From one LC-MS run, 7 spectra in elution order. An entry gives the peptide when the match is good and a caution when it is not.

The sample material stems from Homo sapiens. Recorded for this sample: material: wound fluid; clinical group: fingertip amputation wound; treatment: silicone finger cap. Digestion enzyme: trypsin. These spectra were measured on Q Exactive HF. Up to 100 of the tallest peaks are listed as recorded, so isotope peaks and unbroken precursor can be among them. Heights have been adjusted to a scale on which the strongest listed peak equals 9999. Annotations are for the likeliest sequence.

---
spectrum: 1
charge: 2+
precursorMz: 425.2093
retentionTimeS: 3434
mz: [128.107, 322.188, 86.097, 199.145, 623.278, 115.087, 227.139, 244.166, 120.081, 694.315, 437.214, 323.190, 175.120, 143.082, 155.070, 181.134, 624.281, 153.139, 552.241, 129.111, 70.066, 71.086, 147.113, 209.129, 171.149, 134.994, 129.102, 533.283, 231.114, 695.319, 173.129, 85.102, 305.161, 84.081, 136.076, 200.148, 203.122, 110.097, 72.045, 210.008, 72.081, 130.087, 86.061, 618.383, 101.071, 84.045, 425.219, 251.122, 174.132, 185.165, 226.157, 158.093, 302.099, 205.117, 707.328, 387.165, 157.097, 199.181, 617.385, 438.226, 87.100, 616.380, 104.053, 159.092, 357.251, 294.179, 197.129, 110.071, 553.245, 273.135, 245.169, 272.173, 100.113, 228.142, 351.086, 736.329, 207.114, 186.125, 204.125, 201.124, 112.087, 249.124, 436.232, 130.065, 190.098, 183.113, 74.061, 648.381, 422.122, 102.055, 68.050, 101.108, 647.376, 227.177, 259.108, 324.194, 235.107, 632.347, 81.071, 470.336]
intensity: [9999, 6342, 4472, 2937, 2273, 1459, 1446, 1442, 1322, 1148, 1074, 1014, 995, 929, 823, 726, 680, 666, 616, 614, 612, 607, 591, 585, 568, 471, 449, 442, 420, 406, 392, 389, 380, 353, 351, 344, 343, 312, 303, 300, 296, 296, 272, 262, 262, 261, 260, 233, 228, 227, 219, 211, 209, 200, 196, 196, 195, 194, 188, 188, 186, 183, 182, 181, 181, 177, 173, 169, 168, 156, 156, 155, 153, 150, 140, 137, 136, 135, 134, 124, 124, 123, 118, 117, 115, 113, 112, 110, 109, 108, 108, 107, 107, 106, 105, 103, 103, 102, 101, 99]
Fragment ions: 175.120 y1 +R, 322.188 y2 +F, 437.214 y3 +D, 552.241 y4 +D, 623.278 y5 +A, 694.315 y6 +A, 227.139 b2 +[+42.0106]-LA, 158.093 y1-NH3, 305.161 y2-NH3, 209.129 b2-H2O, 128.107 a1, 199.145 a2, 115.087 int(AA-CO), 143.082 int(AA), 302.099 int(ADD), 86.097 L/I immonium, 112.087 R-NH3 immonium, 120.081 F immonium, 87.100 L/I immonium 13C, 129.111 a1 13C, 200.148 a2 13C, 228.142 b2 13C, 323.190 y2 13C, 324.194 y2 13C2, 553.245 y4 13C, 624.281 y5 13C, 695.319 y6 13C
Peptide call: [+42.0106]-LAADDFR
Estimated confidence: 85%
Other candidates: none of these (15%)
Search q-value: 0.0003

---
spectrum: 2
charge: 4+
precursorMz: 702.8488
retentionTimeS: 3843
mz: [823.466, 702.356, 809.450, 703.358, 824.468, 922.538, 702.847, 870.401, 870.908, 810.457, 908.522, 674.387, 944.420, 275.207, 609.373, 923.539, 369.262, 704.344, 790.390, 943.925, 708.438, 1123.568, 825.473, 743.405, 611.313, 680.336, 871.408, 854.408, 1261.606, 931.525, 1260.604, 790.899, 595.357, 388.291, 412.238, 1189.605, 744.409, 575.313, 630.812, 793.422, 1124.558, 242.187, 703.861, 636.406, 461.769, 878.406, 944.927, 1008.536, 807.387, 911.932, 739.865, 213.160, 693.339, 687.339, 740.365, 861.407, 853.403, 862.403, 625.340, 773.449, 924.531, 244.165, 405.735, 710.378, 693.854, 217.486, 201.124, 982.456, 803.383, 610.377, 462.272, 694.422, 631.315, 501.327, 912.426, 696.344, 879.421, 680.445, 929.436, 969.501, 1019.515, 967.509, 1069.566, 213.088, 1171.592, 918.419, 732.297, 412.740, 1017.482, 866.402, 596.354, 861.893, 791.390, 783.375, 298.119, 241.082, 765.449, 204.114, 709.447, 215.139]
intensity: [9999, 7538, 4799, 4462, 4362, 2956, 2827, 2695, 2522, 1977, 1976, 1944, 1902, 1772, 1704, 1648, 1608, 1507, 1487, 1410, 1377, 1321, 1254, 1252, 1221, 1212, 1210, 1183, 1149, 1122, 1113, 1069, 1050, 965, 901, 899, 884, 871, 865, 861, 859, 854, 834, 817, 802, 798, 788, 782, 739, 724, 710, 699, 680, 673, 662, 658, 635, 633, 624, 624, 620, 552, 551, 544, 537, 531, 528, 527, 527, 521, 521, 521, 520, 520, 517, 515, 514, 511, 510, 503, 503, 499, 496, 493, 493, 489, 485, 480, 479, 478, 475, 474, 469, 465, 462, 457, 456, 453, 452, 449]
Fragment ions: 275.207 y2 +KK, 388.291 y3 +L, 636.406 y5 +TF, 765.449 y6 +E, 1008.536 y8 +NE, 1123.568 y9 +D, 1260.604 y10 +H, 630.812 y10^2, 739.865 y12^2 +AF, 790.390 y13^2 +T, 870.401 y14^2 +C[+57.0215], 943.925 y15^2 +M[+15.9949], 213.160 b2 +LV, 369.262 b3 +R, 609.373 b5 +PE[+14.0157], 708.438 b6 +V, 823.466 b7 +D, 412.238 b7^2, 922.538 b8 +V, 461.769 b8^2, 1069.566 b9 +M[+15.9949], 861.407 y14-H2O^2, 861.893 y14-NH3^2, 680.445 a6, 702.847 precursor^4, 242.187 int(LK), 412.740 b7^2 13C, 462.272 b8^2 13C, 610.377 b5 13C, 631.315 y10^2 13C, 709.447 b6 13C, 740.365 y12^2 13C, 824.468 b7 13C, 825.473 b7 13C2, 862.403 y14-NH3^2 13C, 870.908 y14^2 13C, 871.408 y14^2 13C2, 923.539 b8 13C, 944.420 y15^2 13C, 944.927 y15^2 13C2, 1261.606 y10 13C
Peptide call: LVRPE[+14.0157]VDVM[+15.9949]C[+57.0215]TAFHDNEETFLKK
Estimated confidence: 80%
Other candidates: LVRPEVD[+14.0157]VM[+15.9949]C[+57.0215]TAFHDNEETFLKK (5%); none of these (15%)
The doubt is over which residue is modified.

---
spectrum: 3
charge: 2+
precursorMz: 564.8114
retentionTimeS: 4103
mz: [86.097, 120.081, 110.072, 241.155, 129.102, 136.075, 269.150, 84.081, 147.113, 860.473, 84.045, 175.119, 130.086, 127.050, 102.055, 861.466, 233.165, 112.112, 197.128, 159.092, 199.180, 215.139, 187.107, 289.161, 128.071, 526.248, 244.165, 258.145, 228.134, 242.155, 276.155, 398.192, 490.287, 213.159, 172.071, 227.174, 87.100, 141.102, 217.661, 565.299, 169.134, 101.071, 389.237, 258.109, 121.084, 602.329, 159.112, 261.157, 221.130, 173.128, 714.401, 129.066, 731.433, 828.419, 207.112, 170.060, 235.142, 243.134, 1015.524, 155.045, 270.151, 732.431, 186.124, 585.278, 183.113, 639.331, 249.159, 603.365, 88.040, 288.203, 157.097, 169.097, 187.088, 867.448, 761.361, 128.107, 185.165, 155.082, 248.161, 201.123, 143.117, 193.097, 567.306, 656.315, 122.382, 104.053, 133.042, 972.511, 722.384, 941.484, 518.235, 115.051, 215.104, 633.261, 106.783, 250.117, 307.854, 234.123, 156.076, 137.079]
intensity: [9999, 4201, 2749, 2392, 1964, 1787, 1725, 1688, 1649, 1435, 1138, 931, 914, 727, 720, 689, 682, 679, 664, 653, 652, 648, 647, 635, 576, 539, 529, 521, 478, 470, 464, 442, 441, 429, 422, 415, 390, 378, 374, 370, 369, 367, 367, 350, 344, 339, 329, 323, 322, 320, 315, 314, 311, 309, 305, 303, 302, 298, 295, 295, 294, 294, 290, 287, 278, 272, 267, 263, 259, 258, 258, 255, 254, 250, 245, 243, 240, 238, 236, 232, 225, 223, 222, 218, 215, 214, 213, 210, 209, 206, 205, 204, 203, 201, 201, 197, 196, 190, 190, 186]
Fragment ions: 147.113 y1 +K, 276.155 y2 +E, 389.237 y3 +L, 490.287 y4 +T, 603.365 y5 +L, 731.433 y6 +Q, 860.473 y7 +E, 269.150 b2 +[+26.0157]-IE, 398.192 b3 +E, 526.248 b4 +Q, 639.331 b5 +L, 129.102 y1-H2O, 130.086 y1-NH3, 258.145 y2-H2O, 714.401 y6-NH3, 112.112 a1, 241.155 a2, 84.045 E-H2O immonium, 84.081 K-NH3 immonium, 86.097 L/I immonium, 101.071 Q immonium, 102.055 E immonium, 87.100 L/I immonium 13C, 242.155 a2 13C, 270.151 b2 13C, 732.431 y6 13C
Peptide call: [+26.0157]-IEEQLTLEK
Estimated confidence: 85%
Other candidates: none of these (15%)
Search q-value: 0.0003

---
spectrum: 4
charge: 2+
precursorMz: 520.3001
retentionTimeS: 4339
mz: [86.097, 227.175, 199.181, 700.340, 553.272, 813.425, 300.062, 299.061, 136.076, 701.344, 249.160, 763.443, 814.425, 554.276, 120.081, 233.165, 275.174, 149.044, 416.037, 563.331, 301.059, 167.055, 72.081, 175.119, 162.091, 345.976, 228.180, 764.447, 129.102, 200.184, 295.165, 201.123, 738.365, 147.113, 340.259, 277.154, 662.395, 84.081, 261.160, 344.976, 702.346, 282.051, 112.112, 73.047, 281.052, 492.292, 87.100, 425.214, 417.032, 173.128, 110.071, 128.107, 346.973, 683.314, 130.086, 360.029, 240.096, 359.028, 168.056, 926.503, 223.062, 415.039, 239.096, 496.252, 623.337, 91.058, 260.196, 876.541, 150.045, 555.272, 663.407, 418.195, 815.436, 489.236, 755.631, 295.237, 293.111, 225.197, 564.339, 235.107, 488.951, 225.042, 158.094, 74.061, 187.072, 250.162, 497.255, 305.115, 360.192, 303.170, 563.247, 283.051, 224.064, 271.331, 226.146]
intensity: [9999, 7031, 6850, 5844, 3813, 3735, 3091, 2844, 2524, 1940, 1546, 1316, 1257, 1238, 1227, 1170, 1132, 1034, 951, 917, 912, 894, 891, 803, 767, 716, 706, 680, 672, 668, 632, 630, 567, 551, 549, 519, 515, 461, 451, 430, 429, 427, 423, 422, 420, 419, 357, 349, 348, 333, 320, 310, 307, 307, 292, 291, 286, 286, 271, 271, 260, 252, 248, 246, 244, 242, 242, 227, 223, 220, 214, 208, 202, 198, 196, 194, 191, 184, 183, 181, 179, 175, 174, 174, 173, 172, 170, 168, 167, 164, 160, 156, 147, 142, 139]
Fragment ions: -
Peptide call: not identified

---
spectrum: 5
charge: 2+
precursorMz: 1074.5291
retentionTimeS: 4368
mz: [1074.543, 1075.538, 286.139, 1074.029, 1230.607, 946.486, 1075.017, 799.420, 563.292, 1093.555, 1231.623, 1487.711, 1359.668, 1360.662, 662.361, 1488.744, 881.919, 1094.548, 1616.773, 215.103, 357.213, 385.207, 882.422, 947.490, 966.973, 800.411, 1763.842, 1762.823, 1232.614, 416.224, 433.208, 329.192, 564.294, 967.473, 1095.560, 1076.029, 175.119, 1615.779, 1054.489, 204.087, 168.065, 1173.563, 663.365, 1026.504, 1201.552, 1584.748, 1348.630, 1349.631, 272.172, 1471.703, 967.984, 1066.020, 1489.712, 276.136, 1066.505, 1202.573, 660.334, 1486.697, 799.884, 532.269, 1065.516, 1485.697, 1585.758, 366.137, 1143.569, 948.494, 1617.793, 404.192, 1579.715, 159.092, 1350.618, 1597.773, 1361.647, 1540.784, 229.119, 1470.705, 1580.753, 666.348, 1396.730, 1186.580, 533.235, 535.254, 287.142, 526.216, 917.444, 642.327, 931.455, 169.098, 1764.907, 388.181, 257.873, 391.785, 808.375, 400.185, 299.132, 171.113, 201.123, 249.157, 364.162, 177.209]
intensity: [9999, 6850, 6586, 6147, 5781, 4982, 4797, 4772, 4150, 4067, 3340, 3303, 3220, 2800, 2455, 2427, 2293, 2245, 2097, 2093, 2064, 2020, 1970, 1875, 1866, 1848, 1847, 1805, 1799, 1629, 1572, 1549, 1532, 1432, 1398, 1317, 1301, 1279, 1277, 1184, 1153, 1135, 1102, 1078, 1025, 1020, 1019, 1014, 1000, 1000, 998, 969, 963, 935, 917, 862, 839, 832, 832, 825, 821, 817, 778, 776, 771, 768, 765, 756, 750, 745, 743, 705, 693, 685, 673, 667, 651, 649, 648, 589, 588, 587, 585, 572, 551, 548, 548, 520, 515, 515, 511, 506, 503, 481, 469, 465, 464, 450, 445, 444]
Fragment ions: 175.119 y1 +R, 272.172 y2 +P, 329.192 y3 +G, 416.224 y4 +S, 563.292 y5 +F, 662.361 y6 +V, 799.420 y7 +H, 946.486 y8 +F, 1093.555 y9 +F, 1230.607 y10 +H, 1359.668 y11 +E, 1487.711 y12 +Q, 1615.779 y13 +Q, 808.375 y13^2, 1762.823 y14 +F, 881.919 y14^2, 931.455 y15^2 +V, 966.973 y16^2 +A, 215.103 b2 +VD, 286.139 b3 +A, 385.207 b4 +V, 532.269 b5 +F, 660.334 b6 +Q, 917.444 b8 +QE, 1054.489 b9 +H, 1201.552 b10 +F, 1348.630 b11 +F, 1485.697 b12 +H, 1584.748 b13 +V, 1470.705 y12-NH3, 1597.773 y13-H2O, 799.884 y13-NH3^2, 642.327 b6-H2O, 357.213 a4, 1026.504 a9, 1173.563 a10, 1065.516 precursor-NH3^2, 1074.029 precursor^2, 171.113 int(AV), 276.136 int(FQ), 404.192 int(FQQ), 433.208 int(DAVF), 533.235 int(FQQE), 287.142 b3 13C, 564.294 y5 13C, 663.365 y6 13C, 882.422 y14^2 13C, 947.490 y8 13C, 948.494 y8 13C2, 967.473 y16^2 13C, 1066.020 precursor-NH3^2 13C, 1094.548 y9 13C, 1095.560 y9 13C2, 1349.631 b11 13C, 1360.662 y11 13C, 1471.703 y12-NH3 13C, 1486.697 b12 13C, 1585.758 b13 13C, 1616.773 y13 13C, 1763.842 y14 13C
Peptide call: VDAVFQQEHFFHVFSGPR via the M+1 peak
Estimated confidence: 99%
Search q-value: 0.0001

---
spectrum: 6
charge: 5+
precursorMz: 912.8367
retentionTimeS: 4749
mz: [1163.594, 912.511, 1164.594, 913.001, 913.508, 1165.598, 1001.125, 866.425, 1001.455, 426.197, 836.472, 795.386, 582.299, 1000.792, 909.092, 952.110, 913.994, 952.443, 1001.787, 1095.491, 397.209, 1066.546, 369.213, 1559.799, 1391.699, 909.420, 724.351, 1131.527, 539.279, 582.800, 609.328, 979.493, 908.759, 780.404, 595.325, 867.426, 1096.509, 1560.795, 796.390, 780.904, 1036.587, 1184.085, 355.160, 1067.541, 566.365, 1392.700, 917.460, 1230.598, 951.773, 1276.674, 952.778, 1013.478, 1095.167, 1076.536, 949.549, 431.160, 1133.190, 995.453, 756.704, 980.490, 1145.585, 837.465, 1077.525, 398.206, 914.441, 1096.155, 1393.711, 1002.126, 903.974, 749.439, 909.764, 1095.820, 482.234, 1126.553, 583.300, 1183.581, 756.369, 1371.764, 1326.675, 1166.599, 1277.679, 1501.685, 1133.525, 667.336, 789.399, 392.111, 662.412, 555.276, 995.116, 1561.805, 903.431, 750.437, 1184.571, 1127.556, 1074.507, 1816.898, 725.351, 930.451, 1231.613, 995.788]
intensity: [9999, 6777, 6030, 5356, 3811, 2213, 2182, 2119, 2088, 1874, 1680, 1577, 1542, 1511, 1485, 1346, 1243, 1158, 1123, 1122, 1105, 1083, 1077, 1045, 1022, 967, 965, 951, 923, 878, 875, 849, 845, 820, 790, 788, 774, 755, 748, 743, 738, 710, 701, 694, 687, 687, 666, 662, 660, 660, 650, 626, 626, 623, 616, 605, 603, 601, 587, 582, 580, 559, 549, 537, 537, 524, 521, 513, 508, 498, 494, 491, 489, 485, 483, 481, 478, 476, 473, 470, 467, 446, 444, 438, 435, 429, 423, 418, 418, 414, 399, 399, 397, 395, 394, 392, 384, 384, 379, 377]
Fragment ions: 609.328 y5, 724.351 y6 +D, 795.386 y7 +A, 398.206 y7^2, 866.425 y8 +A, 979.493 y9 +L, 1066.546 y10 +S, 1163.594 y11 +P, 582.299 y11^2, 1276.674 y12 +L, 1391.699 y13 +D, 1559.799 y15 +PA, 780.404 y15^2, 952.110 b23^3, 1145.585 y11-H2O, 369.213 int(PSLA), 392.111 int(DEM[+15.9949]), 397.209 int(PADL), 431.160 int(M[+15.9949]PAD), 555.276 int(PSLAAD), 582.800 y11^2 13C, 583.300 y11^2 13C2, 725.351 y6 13C, 780.904 y15^2 13C, 796.390 y7 13C, 867.426 y8 13C, 952.443 b23^3 13C, 952.778 b23^3 13C2, 980.490 y9 13C, 1067.541 y10 13C, 1164.594 y11 13C, 1165.598 y11 13C2, 1166.599 y11 13C3, 1277.679 y12 13C, 1392.700 y13 13C, 1393.711 y13 13C2, 1560.795 y15 13C, 1561.805 y15 13C2
Peptide call: LKEC[+57.0215]C[+57.0215]EKPLLEK[+42.0470]SHC[+57.0215]IAEVENDEM[+15.9949]PADLPSLAADFVESK
Estimated confidence: 20%
Other candidates: LK[+42.0470]EC[+57.0215]C[+57.0215]EKPLLEKSHC[+57.0215]IAEVENDEM[+15.9949]PADLPSLAADFVESK (5%); LKEC[+57.0215]C[+57.0215]EK[+42.0470]PLLEKSHC[+57.0215]IAEVENDEM[+15.9949]PADLPSLAADFVESK (5%); none of these (70%)
The doubt is over which residue is modified.

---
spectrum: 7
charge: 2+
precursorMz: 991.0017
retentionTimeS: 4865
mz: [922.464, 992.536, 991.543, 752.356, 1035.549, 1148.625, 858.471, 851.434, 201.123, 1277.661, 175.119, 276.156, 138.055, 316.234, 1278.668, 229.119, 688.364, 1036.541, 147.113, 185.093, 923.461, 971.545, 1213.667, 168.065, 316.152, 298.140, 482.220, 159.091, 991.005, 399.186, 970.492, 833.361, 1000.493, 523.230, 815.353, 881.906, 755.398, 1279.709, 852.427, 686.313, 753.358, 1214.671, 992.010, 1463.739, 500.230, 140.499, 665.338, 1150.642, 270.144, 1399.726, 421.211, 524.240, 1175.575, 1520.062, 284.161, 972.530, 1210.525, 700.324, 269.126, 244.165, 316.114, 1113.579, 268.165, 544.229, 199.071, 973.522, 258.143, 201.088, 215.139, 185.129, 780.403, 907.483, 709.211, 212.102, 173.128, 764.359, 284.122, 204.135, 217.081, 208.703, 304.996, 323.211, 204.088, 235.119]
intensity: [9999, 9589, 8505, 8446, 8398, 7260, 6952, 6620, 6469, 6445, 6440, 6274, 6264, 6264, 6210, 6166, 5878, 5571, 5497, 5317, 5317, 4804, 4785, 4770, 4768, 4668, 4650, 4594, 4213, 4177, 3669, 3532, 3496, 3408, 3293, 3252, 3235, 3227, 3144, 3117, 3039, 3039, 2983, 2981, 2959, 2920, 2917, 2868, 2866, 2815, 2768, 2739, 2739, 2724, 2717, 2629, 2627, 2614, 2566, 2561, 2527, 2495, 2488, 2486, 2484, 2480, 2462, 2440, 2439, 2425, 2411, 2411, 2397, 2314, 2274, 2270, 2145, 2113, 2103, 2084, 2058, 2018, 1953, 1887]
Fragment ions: 147.113 y1 +K, 665.338 y5, 752.356 y6 +S, 851.434 y7 +V, 922.464 y8 +A, 1035.549 y9 +L, 1148.625 y10 +I, 1277.661 y11 +E, 1463.739 y12 +W, 316.152 b3 +DSI, 833.361 b7, 298.140 b3-H2O, 399.186 b4-H2O, 500.230 b5-H2O, 686.313 b6-H2O, 815.353 b7-H2O, 991.005 precursor^2, 258.143 int(AVS), 159.091 W immonium, 753.358 y6 13C, 923.461 y8 13C, 1278.668 y11 13C
Peptide call: DSITTWEILAVSMSDK[+57.0215]K
Estimated confidence: 50%
Other candidates: DSITTWEILAVSM[+57.0215]SDKK (10%); DSITTWEILAVSMSD[+57.0215]KK (5%); DSITTWEILAVSMSDKK[+57.0215] (5%); none of these (30%)
The doubt is over which residue is modified.